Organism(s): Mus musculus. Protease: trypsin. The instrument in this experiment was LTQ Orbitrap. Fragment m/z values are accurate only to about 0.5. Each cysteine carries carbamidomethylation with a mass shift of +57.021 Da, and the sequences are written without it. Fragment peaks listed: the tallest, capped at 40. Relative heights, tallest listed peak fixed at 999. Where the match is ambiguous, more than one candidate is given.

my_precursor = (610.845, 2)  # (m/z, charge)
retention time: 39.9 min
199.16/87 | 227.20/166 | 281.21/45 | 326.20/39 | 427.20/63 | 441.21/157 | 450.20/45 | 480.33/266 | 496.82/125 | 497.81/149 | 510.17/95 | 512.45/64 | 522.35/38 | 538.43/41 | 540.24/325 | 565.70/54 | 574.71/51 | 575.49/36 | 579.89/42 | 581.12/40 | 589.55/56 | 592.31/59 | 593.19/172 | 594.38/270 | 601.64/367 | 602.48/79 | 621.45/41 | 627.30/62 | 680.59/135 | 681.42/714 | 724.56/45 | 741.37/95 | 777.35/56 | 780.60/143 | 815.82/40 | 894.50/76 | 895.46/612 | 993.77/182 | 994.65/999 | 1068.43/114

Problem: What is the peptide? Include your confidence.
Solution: ILVDVSNPTEK(+6) (0.99)

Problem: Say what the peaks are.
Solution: 199.16 is a2, 227.20 is b2, 326.20 is b3, 441.21 is b4, 480.33 is y4, 497.81 is y9(2+), 512.45 is a5, 522.35 is b5-18, 540.24 is b5, 594.38 is y5, 601.64 is parent-18(2+), 627.30 is b6, 681.42 is y6, 724.56 is b7-17, 741.37 is b7, 780.60 is y7, 895.46 is y8, 994.65 is y9, 1068.43 is b10

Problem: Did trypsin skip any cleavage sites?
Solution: It has none.

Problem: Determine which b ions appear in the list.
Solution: b2, b3, b4, b5, b6, b7 and b10.

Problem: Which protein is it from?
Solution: Metalloreductase STEAP3 (Steap3, Q8CI59), residues 110 to 120.

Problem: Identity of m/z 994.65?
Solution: You are looking at y9 at m/z 994.65, which corresponds to the last 9 residues (VDVSNPTEK), charge 1+.